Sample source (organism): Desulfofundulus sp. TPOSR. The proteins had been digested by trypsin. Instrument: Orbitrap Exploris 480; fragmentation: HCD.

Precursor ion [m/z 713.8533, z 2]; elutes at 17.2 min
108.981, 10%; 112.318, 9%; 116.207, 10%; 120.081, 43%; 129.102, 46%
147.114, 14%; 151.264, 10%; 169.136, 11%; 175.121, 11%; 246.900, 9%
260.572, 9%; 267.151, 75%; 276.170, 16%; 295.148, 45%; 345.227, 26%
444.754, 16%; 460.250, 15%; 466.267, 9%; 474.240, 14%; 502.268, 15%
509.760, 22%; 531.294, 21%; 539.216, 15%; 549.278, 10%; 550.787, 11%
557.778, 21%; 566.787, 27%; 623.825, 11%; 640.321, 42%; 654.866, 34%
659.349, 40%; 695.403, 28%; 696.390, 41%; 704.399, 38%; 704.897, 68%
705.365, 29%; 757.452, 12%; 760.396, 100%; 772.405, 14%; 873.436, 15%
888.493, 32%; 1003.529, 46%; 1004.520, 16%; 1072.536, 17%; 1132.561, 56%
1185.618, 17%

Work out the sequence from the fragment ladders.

In neutral form, the 2+ precursor at m/z 713.8533 has a mass of 1425.692 Da.

y-ion series, C-terminus onward, starting at 19.018 (water plus a proton):
y1 175.121: +156.103 = R
y3 345.227: +170.106 = a gap, perhaps A + V, or G + L/I
y4 460.250: +115.023 = D
y5 531.294: +71.044 = A
y6 659.349: +128.055 = Q
y7 760.396: +101.047 = T
y8 888.493: +128.097 = K
y9 1003.529: +115.036 = D
y10 1132.561: +129.032 = E
The last y ion falls 294.14 short of MH+, which corresponds to maybe F + F

b ions in order from the N-terminus, measured from a proton (1.007):
b2 295.148: +294.141 = maybe F + F
b4 539.216: +244.068 = a gap, perhaps D + E

From these steps alone: <294.141>EDKTQAD<170.106>R.

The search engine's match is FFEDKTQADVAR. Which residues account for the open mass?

Gap 294.141 -> FF (294.137)
Gap 170.106 -> VA (170.106)
The peptide's calculated mass is 1425.689 Da.

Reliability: confident
Assignments:
120.081 immonium F
175.121 y1
267.151 a2
295.148 b2
345.227 y3
444.754 y8^2
460.250 y4
502.268 y9^2
531.294 y5
539.216 b4
557.778 y10-18^2
566.787 y10^2
640.321 y11^2
659.349 y6
760.396 y7
888.493 y8
1003.529 y9
1132.561 y10